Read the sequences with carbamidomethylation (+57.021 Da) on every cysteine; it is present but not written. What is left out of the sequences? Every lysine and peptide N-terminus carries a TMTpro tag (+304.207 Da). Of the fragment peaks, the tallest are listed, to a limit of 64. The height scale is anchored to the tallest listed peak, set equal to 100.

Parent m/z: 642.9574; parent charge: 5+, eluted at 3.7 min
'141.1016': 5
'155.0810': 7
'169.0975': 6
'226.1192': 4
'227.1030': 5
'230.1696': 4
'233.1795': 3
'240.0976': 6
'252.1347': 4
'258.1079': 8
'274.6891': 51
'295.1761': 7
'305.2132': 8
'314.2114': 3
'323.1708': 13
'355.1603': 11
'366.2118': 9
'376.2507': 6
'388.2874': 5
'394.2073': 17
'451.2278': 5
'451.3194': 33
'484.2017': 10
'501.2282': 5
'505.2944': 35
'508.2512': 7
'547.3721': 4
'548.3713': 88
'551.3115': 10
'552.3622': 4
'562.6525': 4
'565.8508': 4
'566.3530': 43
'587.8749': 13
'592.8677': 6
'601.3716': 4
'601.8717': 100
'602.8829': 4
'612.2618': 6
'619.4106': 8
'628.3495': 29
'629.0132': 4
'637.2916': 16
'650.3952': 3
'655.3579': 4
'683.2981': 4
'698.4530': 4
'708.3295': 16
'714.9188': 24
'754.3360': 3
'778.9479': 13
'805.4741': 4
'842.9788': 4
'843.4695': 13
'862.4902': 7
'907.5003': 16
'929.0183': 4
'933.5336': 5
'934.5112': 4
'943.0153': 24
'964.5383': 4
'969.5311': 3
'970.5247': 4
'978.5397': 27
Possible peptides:
1. AEPPKAPEQEQAAPGPAAGGEAPK (prob. 99%)
Mods: only the fixed ones
Elemental formula: C123[13C]21H231N31[15N]6O44
Precursor mass error: +0.1 ppm
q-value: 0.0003
Protein: Brain acid soluble protein 1 (BASP1, P80723)
Peaks accounted for:
mz,ion
601.8717,b6^2
548.3713,y2
274.6891,y2^2
566.3530,b5^2
505.2944,b2
451.3194,y1
628.3495,y11^2
978.5397,b13^2
714.9188,b8^2
943.0153,b12^2
394.2073,internal PGPAA
907.5003,b11^2
843.4695,b10^2
323.1708,internal APGP
778.9479,b9^2
355.1603,internal PEQ
484.2017,internal PEQE
551.3115,y9^2
366.2118,y4-NH3^2
305.2132,intact tag
619.4106,y3
258.1079,internal EQ
155.0810,internal PG
862.4902,y6
612.2618,internal PEQEQ
169.0975,internal AP
376.2507,b1
240.0976,internal EQ-H2O
592.8677,b6-H2O^2
933.5336,y7
451.2278,internal PGPAAG
227.1030,internal EP
141.1016,internal AP-CO
698.4530,internal PPKA
252.1347,internal PGP
655.3579,y12-NH3^2
934.5112,b12-NH3^2
683.2981,internal PEQEQA
226.1192,internal APG
805.4741,y5
650.3952,b7^2
969.5311,b13-H2O^2

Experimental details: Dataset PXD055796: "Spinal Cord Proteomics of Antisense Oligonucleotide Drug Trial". Sampled organism(s): Homo sapiens. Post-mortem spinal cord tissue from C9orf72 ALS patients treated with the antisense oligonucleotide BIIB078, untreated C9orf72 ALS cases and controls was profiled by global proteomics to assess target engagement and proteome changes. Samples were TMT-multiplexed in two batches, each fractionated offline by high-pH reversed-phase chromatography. Urea lysis, LysC/trypsin digestion, HLB desalting, TMT labelling with a pooled internal standard per batch, high-pH reversed-phase offline fractionation, nano C18 180-min gradient, data-dependent HCD MS/MS on Orbitrap Astral. The sample: run type: fraction series; material: spinal cord tissue; extract: high-pH reversed-phase peptide fraction; fraction: 62. Enzymatic digestion was performed using trypsin. Acquired on Orbitrap Astral with HCD.